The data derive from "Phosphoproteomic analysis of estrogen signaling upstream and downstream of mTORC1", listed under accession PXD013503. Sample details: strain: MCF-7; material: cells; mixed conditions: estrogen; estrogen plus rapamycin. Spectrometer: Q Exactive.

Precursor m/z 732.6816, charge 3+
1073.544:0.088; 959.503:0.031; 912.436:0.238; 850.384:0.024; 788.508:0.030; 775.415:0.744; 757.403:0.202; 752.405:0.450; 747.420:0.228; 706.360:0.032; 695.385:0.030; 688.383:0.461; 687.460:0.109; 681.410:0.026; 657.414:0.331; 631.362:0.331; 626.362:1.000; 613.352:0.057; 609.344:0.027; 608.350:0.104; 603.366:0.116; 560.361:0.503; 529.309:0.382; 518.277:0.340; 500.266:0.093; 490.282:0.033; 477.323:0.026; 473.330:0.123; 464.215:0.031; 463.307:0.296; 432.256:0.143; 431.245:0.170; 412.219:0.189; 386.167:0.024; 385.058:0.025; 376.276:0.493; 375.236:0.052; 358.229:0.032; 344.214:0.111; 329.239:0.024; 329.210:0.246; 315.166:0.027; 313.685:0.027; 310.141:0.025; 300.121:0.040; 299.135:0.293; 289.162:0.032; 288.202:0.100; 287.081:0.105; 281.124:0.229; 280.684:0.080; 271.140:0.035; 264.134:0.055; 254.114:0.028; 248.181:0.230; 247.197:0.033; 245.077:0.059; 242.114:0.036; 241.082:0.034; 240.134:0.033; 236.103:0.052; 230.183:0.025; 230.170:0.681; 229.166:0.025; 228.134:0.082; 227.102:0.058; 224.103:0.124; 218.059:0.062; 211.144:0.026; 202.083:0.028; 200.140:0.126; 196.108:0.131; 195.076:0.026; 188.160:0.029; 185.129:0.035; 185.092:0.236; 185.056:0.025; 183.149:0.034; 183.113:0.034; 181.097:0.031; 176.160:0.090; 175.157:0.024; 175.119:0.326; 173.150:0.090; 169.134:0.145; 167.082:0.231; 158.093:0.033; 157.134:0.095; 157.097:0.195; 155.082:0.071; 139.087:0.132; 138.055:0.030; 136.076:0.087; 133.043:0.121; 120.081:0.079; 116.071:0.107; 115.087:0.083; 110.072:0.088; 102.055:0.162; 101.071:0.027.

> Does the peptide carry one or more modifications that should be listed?
Yes: a TMT 6/10/11-plex tag on the N-terminus, carbamidomethylation on C11 and phosphorylation on S13.

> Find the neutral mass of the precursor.
That works out to 2195.023 Da: (m/z − 1.00728) × 3.

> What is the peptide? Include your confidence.
[+229.1629]-NSSLGSPSNLC[+57.0215]GS[+79.9663]PPGSIR
Confidence: very high

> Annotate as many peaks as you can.
C(cam) immonium (133.043), internal PG (155.082), internal SP-CO (157.097), y_1-NH3 (158.093), internal SP-H2O (167.082), y_1 (175.119), internal SP (185.092), internal NL-CO (200.140), internal SN (202.083), internal C[+57.0215]G (218.059), internal GSP-H2O (224.103), internal NL (228.134), whole tag (230.170), internal GSP (242.114), internal PSN-H2O (281.124), y_2 (288.202), internal PSN (299.135), y_6++ (313.685), internal SNL (315.166), b_1 (344.214), y_3 (375.236), internal C[+57.0215]GS[+79.9663] (385.058), internal SPSN (386.167), internal PSNL (412.219), b_2 (431.245), y_4 (432.256), a_3 (490.282), b_3-H2O (500.266), b_3 (518.277), y_5 (529.309), a_4 (603.366), y_6-H2O (608.350), y_6-H2O iso1 (609.344), b_4-H2O (613.352), y_6 (626.362), b_4 (631.362), b_5 (688.383), y_7-H3PO4 (695.385), a_6 (747.420), y_8-H3PO4 (752.405), b_6-H2O (757.403), b_6 (775.415), y_8 (850.384), y_9-H3PO4 (912.436), b_8 (959.503), b_9 (1073.544)